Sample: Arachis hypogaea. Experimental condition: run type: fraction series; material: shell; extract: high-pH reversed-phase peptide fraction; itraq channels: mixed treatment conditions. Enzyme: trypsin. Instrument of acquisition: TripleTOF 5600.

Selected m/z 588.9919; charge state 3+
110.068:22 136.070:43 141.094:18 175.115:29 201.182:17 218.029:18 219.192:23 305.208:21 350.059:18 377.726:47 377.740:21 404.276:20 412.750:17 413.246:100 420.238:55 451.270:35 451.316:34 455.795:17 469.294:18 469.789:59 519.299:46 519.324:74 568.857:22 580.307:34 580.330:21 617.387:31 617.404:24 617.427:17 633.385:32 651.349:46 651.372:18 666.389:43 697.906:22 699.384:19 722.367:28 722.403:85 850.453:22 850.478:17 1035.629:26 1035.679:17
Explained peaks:
* 175.12 = y1
* 699.38 = y5
* 420.24 = b1
* 519.30 = b2
* 666.39 = b3
Ranking:
1. [+304.2054]-DVFLSEAYFLTR: probable, 90%
Modified residues: an iTRAQ 8-plex tag on the N-terminus
Chemical formula: C76[13C]7H125N18[15N]O23
Error: +7.8 ppm
Matched intensity: 15%
Cleavages seen: 5 of 11
Residues whose order the peaks leave open: L4-A7, Y8-T11